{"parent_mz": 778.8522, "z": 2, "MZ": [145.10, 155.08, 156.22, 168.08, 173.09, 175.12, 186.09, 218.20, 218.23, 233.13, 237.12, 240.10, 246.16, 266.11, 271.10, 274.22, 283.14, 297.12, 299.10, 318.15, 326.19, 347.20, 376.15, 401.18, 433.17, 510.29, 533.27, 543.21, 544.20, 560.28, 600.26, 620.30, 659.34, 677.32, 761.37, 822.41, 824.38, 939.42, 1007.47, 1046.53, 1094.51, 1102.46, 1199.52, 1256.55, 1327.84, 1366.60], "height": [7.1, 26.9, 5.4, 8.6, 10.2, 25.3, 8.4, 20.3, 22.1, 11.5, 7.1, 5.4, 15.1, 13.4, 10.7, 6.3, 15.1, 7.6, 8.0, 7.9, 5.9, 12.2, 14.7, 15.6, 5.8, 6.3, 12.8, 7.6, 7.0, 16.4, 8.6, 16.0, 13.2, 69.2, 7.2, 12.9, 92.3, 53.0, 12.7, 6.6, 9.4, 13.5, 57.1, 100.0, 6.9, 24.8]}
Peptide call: ATQGPYDFGSGETAR 0.99
Modified residues: none; Theoretical neutral mass: 1555.6903 Da; Share of listed intensity explained: 70%; Bond coverage: 12 of 14; From protein: Atypical kinase COQ8B, mitochondrial (COQ8B, Q96D53); Species: Homo sapiens; Measured neutral mass: 1555.690 Da; Peptide ends: one end was not made by the enzyme; Residues the ladder does not order: A1-T2, G11-E12
Peak identities:
ion	m/z
y12	1256.55
y8	824.38
y7	677.32
y11	1199.52
y9	939.42
b2-H2O	155.08
y1	175.12
y13-H2O	1366.60
y6	620.30
b3-H2O	283.14
y2	246.16
int(PYD)	376.15
y10	1102.46
y5	533.27
y3	347.20
b2	173.09
y11^2+	600.26
int(QG)	186.09
int(GPY)	318.15
a2	145.10
int(GPYD)	433.17

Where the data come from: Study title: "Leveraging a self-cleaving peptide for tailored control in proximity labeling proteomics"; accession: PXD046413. Derived from Homo sapiens. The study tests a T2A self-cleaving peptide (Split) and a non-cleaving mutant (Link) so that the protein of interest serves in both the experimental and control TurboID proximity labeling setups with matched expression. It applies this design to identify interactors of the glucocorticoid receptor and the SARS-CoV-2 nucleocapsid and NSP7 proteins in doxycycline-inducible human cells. Proteolysis: trypsin. Acquired on Q Exactive HF. Where isotope peaks gave a fragment's charge, it was converted to its singly charged m/z.